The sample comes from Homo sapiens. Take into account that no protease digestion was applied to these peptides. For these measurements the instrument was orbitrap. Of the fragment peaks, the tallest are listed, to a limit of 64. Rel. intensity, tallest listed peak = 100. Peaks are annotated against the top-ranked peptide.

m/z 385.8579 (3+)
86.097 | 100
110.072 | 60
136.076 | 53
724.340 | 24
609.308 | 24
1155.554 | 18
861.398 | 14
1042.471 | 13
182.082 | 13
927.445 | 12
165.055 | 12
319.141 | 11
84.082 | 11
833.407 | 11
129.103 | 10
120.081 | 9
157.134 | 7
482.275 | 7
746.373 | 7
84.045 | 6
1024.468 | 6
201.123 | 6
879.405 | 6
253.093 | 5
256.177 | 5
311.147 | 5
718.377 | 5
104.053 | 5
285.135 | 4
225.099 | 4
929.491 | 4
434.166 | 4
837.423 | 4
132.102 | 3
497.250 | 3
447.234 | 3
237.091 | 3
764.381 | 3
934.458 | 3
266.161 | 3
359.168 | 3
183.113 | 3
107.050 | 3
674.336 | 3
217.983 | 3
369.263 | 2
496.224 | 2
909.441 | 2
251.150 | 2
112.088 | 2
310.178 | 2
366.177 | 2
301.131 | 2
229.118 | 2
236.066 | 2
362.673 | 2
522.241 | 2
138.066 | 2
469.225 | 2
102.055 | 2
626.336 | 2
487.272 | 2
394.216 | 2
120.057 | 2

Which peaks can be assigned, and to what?
86.097  immonium L/I
110.072  immonium H
136.076  immonium Y
609.308  b5
1155.554  precursor
1042.471  y8
182.082  y1
927.445  y7
319.141  y2
1024.468  y8-H2O
201.123  a2
253.093  internal DH
225.099  internal DH-CO
434.166  y3
837.423  b7
359.168  internal DSR
496.224  internal DSRH
909.441  y7-H2O
251.150  internal HL
112.088  immonium R-NH3
366.177  internal HLD
301.131  y2-H2O
229.118  b2

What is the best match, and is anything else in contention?
1. LDSRHLDHY (confidence 0.99)

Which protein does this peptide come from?
Auxilin (DNAJC6, O75061), residues 98 to 106.

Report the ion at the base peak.
m/z: 86.097 | Ion: immonium L/I | Description: the immonium ion of leucine or isoleucine